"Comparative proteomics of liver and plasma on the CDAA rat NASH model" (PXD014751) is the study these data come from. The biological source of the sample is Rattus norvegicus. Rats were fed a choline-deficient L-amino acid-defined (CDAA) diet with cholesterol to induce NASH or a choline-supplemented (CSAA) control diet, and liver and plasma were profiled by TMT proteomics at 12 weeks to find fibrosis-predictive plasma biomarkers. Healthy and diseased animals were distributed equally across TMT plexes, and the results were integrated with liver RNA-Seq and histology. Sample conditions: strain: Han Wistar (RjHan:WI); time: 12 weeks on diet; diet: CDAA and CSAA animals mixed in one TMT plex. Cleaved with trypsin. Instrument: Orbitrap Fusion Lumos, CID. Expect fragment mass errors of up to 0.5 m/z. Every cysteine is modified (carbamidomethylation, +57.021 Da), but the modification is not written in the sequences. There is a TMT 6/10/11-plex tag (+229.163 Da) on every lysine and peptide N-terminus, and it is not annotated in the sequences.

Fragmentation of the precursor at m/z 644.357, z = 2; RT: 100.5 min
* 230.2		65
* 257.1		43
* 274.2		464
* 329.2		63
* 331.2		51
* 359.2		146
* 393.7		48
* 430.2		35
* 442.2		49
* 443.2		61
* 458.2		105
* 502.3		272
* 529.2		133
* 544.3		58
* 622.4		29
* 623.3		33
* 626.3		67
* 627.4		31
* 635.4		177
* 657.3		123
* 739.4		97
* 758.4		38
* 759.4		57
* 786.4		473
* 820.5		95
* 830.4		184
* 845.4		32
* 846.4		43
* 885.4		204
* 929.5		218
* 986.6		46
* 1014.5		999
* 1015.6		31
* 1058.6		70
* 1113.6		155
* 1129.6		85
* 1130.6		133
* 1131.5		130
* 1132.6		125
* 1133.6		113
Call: EVAQEVEVR
Confidence in the match: 0.99
Mods: only the fixed ones | Monoisotopic mass: 1286.7033 Da | Explained intensity: 73% | Observed mass: 1286.699 Da | Peptide ends: one end was not made by the enzyme | Order not fixed by the main ion series: none
Marked peaks:
y2-NH3 257.1
y2 274.2
a1 331.2
b1 359.2
a2 430.2
b2 458.2
y4 502.3
b3 529.2
prec-H2O++ 635.4
b4 657.3
a5 758.4
y6 759.4
b5 786.4
y7 830.4
b6 885.4
y8 929.5
a7 986.6
b7 1014.5
b7 isotope 1015.6
b8 1113.6